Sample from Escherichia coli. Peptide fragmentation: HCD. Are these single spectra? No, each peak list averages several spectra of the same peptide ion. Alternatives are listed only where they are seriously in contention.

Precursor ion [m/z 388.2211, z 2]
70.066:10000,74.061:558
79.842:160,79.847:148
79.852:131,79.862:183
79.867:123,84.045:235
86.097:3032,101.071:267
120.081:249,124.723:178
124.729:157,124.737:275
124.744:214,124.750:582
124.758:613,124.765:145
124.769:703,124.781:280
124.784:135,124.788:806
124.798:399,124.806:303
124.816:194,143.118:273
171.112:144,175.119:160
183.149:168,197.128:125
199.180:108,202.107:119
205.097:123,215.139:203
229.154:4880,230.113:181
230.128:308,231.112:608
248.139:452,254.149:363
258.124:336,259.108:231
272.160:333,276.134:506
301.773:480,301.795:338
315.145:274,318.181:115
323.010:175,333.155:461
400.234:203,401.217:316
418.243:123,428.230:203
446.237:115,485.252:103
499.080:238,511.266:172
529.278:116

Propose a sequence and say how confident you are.
1. QFGLTPL (very strong)

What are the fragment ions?
70.066 Imm-P; 229.154 y2; 86.097 Imm-L/I; 74.061 Imm-T; 276.134 b2; 333.155 b3; 248.139 a2; 254.149 int(GLT-H2O); 258.124 b2-H2O; 272.160 int(GLT); 315.145 b3-H2O; 143.118 int(GL-CO); 101.071 a1; 120.081 Imm-F; 84.045 Imm-Q-NH3; 259.108 b2-NH3; 215.139 int(LT); 428.230 b4-H2O; 171.112 int(GL); 197.128 int(LT-H2O); 418.243 a4; 205.097 int(FG); 529.278 b5-H2O; 446.237 b4; 318.181 int(FGL)

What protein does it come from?
High-affinity zinc uptake system protein ZnuA (znuA, P39172), residues 216 to 222.

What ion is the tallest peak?
That peak, m/z 70.066, is Imm-P: the immonium ion of proline.

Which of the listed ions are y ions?
y2.

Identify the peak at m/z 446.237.
m/z 446.237 is labelled b4, which refers to the first 4 residues (QFGL), charge 1+.